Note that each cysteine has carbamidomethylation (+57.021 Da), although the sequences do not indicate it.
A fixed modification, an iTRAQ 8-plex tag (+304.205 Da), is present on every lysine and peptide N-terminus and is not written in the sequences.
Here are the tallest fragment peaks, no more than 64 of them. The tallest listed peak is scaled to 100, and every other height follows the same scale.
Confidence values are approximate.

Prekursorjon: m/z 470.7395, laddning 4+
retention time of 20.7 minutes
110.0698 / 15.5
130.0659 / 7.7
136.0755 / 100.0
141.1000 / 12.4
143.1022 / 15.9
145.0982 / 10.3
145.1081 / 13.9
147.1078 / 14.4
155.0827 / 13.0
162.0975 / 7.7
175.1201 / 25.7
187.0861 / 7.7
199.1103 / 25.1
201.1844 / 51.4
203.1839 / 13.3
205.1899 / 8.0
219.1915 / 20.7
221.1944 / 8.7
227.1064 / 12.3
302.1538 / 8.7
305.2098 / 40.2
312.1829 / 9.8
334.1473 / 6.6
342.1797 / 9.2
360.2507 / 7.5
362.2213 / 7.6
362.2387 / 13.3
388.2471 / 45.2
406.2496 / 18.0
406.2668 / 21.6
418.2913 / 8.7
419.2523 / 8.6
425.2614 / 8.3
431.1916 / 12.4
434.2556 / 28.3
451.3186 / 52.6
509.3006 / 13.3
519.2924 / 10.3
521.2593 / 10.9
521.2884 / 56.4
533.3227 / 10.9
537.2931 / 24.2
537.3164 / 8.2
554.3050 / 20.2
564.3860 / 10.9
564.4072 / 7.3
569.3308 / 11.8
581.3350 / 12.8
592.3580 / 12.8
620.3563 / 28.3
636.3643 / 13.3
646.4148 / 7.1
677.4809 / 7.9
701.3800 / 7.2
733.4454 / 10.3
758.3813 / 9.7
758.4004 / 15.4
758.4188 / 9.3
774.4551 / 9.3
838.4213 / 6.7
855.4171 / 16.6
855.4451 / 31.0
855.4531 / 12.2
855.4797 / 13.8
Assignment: TMVYPEPGFELHR (near certain, 99%)
Modified residues: only the fixed ones
Chemical formula: C79[13C]7H130N21[15N]O23S
Monoisotopic mass: 1878.9605 Da
Precursor mass error: -16.8 ppm
Share of listed intensity explained: 32%
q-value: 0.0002
Protein match: Delta(24)-sterol reductase (Ahy_B03g067855, A0A445A7Z2)
Order taken from the database: Y4-E6
Ion assignments: 110.0698 is imm. H, 136.0755 is imm. Y, 175.1201 is y1+, 302.1538 is internal PGF, 312.1829 is y2+, 342.1797 is y5-H2O++, 406.2668 is b1+, 425.2614 is y3+, 431.1916 is internal EPGF, 509.3006 is a2+, 519.2924 is b2-H2O+, 537.2931 is b2+, 554.3050 is y4+, 636.3643 is b3+, 701.3800 is y5+, 758.4004 is y6+, 838.4213 is y7-NH3+, 855.4451 is y7+

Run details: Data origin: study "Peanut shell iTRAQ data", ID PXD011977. Species: Arachis hypogaea. Sample conditions: run type: fraction series; material: shell; extract: high-pH reversed-phase peptide fraction; itraq channels: mixed treatment conditions. Proteins were proteolysed with trypsin. The mass spectrometer used for acquisition was TripleTOF 5600.